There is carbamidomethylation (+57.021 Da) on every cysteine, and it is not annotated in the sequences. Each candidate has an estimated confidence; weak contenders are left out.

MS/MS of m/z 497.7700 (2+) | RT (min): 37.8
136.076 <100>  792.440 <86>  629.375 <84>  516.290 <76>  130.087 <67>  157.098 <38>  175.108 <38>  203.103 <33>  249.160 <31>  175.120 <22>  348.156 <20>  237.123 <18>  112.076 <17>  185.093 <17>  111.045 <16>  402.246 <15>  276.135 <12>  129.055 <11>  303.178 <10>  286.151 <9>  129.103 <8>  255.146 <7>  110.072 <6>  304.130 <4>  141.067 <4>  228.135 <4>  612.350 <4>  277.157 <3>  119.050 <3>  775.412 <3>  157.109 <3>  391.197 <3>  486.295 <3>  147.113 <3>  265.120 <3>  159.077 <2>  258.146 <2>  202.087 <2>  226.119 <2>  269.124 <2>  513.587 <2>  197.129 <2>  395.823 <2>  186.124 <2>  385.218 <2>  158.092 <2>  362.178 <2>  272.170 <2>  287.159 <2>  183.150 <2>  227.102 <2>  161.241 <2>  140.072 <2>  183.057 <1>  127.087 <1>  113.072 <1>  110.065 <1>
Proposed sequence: TTYLNVQR (secure)
Chemical formula: C43H71N13O14; Mass error: +1.1 ppm; Share of listed intensity explained: 71%; Protein's organism: Homo sapiens; Measured neutral mass: 993.525 Da
Labelled peaks: 136.076 imm. Y, 792.440 y6, 629.375 y5, 516.290 y4, 175.108 a2, 203.103 b2, 249.160 int. YL-CO, 175.120 y1, 348.156 b3-H2O, 237.123 int. TY-CO, 185.093 b2-H2O, 402.246 y3, 303.178 y2, 286.151 y2-NH3, 228.135 int. LN, 612.350 y5-NH3, 277.157 int. YL, 775.412 y6-NH3, 157.109 y1-H2O, 391.197 int. YLN, 265.120 int. TY, 385.218 y3-NH3, 158.092 y1-NH3

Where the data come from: Organism(s): Homo sapiens. The fragmentation method was HCD.